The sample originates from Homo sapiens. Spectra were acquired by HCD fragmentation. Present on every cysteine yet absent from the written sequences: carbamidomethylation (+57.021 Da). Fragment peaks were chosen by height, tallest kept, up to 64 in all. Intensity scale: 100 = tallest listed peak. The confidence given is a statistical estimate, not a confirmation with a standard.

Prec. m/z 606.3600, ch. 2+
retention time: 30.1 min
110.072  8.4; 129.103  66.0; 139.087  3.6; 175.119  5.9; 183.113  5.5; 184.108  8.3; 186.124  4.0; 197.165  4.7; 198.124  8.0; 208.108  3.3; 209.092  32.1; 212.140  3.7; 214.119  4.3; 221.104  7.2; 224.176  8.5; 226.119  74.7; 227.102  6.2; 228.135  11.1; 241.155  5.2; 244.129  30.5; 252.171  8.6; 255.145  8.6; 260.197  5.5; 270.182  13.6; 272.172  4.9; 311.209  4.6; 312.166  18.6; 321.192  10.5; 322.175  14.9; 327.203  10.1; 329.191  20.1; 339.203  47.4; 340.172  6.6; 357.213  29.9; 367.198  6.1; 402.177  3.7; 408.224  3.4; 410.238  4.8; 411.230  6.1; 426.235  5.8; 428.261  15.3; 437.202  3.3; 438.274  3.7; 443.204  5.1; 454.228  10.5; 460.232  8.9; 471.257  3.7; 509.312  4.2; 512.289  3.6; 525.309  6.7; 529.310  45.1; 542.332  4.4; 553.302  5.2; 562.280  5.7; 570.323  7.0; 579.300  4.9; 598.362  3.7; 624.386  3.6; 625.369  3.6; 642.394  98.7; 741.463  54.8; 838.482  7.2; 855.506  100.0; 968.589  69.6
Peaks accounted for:
ion	m/z
y8	855.506
y6	642.394
b2-18	226.119
y9	968.589
y7	741.463
b3-18	339.203
y5	529.310
b2	244.129
b3	357.213
y3	329.191
y3-17	312.166
y4	428.261
int. LN	228.135
b4-17	454.228
int. LNV	327.203
y2-17	255.145
y8-17	838.482
b5	570.323
b2-17	227.102
y1	175.119
b5-17	553.302
y2	272.172
a5	542.332
int. NV	214.119
int. NV-28	186.124
b4	471.257
y6-18	624.386
y6-17	625.369
First choice: DKLNVITVGPR, 99%
Formula: C53H94N16O16
Calculated monoisotopic mass: 1210.7034 Da
Error: +1.7 ppm
Matched intensity: 70%
Backbone bonds with an ion: 9 of 10
Precursor neutral mass: 1210.705 Da
Order not shown by the fragments: D1-K2